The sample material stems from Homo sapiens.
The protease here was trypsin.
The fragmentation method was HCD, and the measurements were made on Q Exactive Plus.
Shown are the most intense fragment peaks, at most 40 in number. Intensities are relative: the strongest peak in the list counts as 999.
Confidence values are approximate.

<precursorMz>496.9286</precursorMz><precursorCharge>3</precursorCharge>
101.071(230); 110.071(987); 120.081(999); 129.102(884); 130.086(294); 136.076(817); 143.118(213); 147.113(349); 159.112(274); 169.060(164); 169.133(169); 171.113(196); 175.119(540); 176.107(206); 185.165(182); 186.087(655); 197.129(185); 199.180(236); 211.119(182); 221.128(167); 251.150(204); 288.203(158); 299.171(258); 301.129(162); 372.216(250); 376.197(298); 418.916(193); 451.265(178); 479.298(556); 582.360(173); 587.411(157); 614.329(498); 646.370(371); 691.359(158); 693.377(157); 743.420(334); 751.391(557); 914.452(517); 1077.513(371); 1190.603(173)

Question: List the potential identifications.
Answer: IGQLYYHYYLR
How sure: high
Runners-up: none found

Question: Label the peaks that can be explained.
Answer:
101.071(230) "imm(Q)"; 110.071(987) "imm(H)"; 120.081(999) "?"; 129.102(884) "?"; 130.086(294) "?"; 136.076(817) "imm(Y)"; 143.118(213) "a2"; 147.113(349) "?"; 159.112(274) "?"; 169.060(164) "?"; 169.133(169) "?"; 171.113(196) "b2"; 175.119(540) "y1"; 176.107(206) "?"; 185.165(182) "?"; 186.087(655) "int GQ"; 197.129(185) "?"; 199.180(236) "?"; 211.119(182) "?"; 221.128(167) "?"; 251.150(204) "?"; 288.203(158) "y2"; 299.171(258) "b3"; 301.129(162) "int YH"; 372.216(250) "?"; 376.197(298) "y5^2"; 418.916(193) "?"; 451.265(178) "y3"; 479.298(556) "?"; 582.360(173) "?"; 587.411(157) "?"; 614.329(498) "y4"; 646.370(371) "?"; 691.359(158) "?"; 693.377(157) "?"; 743.420(334) "?"; 751.391(557) "y5"; 914.452(517) "y6"; 1077.513(371) "y7"; 1190.603(173) "y8"

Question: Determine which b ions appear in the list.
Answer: b2 and b3.

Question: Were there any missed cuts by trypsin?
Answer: No.